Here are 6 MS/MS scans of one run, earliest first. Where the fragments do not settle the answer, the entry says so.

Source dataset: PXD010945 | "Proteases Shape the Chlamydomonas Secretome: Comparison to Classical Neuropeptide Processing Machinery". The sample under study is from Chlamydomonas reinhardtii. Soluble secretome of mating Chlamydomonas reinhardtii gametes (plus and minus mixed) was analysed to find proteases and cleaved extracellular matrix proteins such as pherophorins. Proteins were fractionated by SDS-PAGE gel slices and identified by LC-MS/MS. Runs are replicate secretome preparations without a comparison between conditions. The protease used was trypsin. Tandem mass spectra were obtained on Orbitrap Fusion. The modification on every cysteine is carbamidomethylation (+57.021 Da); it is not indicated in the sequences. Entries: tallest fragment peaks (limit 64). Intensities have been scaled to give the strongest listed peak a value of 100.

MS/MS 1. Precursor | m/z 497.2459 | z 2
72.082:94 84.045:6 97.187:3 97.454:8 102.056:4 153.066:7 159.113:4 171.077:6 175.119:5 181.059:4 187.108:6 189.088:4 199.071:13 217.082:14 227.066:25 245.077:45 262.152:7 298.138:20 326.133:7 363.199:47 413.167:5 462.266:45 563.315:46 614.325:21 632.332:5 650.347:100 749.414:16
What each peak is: y1 at 175.12 | y2 at 262.15 | y3 at 363.20 | y4 at 462.27 | y5 at 563.32 | y6 at 650.35 | y7 at 749.41 | b2 at 245.08 | y6-H2O at 632.33 | b2-H2O at 227.07 | b3-H2O at 326.13 | b4-H2O at 413.17 | a1 at 102.06 | a2 at 217.08 | int. VS-CO at 159.11 | int. ST-H2O at 171.08 | int. VS at 187.11 | int. ST at 189.09 | V immonium at 72.08 | E-H2O immonium at 84.05
Best candidate: EDVSTVTSR (confidence 0.99)
Mods: none; Backbone bonds with an ion: 7 of 8; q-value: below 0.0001; Protein match: Uncharacterized protein (CHLRE_04g213251v5, A0A2K3DTW6); Species: Chlamydomonas reinhardtii; Neutral mass: 992.477 Da

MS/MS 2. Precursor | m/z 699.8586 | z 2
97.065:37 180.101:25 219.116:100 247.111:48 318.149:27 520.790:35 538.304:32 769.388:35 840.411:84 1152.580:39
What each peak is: y4 at 538.30 | y7 at 769.39 | b2 at 247.11 | b3 at 318.15 | a2 at 219.12
Best candidate: M[+15.9949]VAQIASGSPFFK (confidence 0.90)
Mods: oxidation on M1; Backbone bonds with an ion: 4 of 12; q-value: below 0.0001; Protein match: Dihydroxyacetone kinase (CHLRE_13g607450v5, A0A2K3D1K8); Species: Chlamydomonas reinhardtii; Neutral mass: 1397.703 Da

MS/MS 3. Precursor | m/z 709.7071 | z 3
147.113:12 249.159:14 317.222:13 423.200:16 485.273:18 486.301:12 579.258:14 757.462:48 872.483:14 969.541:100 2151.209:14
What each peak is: y4 at 486.30 | y7 at 757.46 | y8 at 872.48 | y9 at 969.54 | y9^2+ at 485.27 | a2 at 249.16
Best candidate: YLAEQPGGGATLPDGTLLTPR (confidence 0.60)
Neutral mass: 2126.099 Da

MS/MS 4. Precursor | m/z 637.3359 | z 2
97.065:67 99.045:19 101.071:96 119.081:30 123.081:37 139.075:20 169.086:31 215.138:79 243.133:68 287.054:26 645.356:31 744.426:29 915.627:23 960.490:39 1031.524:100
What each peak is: y5 at 645.36 | y6 at 744.43 | y8 at 960.49 | y9 at 1031.52 | b2 at 243.13 | a2 at 215.14
Best candidate: LEASEVEDLLR (confidence 0.90)
Mods: none; Backbone bonds with an ion: 4 of 10; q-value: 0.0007; Protein match: Protein kinase domain-containing protein (CHLRE_01g031300v5, A0A2K3E6V5); Species: Chlamydomonas reinhardtii; Neutral mass: 1272.657 Da

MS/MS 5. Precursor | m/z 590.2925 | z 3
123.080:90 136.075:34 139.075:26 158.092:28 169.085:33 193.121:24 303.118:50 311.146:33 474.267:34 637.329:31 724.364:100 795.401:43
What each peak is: y4 at 474.27 | y5 at 637.33 | y6 at 724.36 | y7 at 795.40 | y1-NH3 at 158.09 | Y immonium at 136.08
Best candidate: LSDEEVTSLASYVAER (confidence 0.90)
Mods: none; Backbone bonds with an ion: 4 of 15; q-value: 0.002; Protein match: Cytochrome c-553 (CHLRE_16g670950v5, A0A2K3CUH7); Species: Chlamydomonas reinhardtii; Neutral mass: 1767.856 Da

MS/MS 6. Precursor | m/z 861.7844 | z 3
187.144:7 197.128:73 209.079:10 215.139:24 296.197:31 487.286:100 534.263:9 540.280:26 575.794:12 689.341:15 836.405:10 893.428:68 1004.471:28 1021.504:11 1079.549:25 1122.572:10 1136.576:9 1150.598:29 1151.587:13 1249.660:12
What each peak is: y5 at 487.29 | y7 at 689.34 | y8 at 836.41 | y9 at 893.43 | y10 at 1021.50 | b2 at 215.14 | y10-NH3 at 1004.47 | b2-H2O at 197.13 | b3-H2O at 296.20 | a2 at 187.14 | int. PVEAH at 534.26
Best candidate: ITVPVEAHFGLLDAVQGFSDPATAK (confidence 0.90)
Mods: none; Backbone bonds with an ion: 6 of 24; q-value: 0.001; Protein match: Dienelactone hydrolase domain-containing protein (CHLRE_06g294000v5, A0A2K3DQG5); Species: Chlamydomonas reinhardtii; Neutral mass: 2582.331 Da